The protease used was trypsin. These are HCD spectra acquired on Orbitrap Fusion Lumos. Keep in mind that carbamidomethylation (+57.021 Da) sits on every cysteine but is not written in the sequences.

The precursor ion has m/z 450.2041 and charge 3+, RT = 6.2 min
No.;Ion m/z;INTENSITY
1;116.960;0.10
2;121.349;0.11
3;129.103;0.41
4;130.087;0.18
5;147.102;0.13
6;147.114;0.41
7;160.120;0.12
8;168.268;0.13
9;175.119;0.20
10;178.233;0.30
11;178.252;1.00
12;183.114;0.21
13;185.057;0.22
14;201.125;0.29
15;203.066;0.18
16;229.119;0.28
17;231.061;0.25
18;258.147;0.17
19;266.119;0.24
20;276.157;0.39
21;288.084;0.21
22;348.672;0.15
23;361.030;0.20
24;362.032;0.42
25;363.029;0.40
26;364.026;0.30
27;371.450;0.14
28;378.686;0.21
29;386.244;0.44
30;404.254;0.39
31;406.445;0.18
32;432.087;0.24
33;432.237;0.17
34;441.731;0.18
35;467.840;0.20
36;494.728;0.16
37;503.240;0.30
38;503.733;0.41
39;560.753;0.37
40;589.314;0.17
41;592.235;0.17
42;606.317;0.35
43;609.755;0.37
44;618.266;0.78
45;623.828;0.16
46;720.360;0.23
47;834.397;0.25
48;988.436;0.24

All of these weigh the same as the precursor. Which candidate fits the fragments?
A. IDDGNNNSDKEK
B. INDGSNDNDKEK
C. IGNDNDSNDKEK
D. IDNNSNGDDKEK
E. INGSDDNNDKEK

A, peptide IDDGNNNSDKEK. Ion types: b and y; matched: 10 for A, 5 for B, 5 for C, 7 for D and 4 for E.

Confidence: 0.99
Peak identities: y1-H2O at 129.10; y1-NH3 at 130.09; y1 at 147.11; int SD-H2O at 185.06; a2 at 201.13; int SD at 203.07; b2 at 229.12; int DD at 231.06; y2-H2O at 258.15; y2 at 276.16; int DDG at 288.08; y3-H2O at 386.24; y3 at 404.25; y9-NH3^2+ at 494.73; y9^2+ at 503.24; y10^2+ at 560.75; y5 at 606.32; y11-NH3^2+ at 609.76; y11^2+ at 618.27; y6 at 720.36; y7 at 834.40; y9-NH3 at 988.44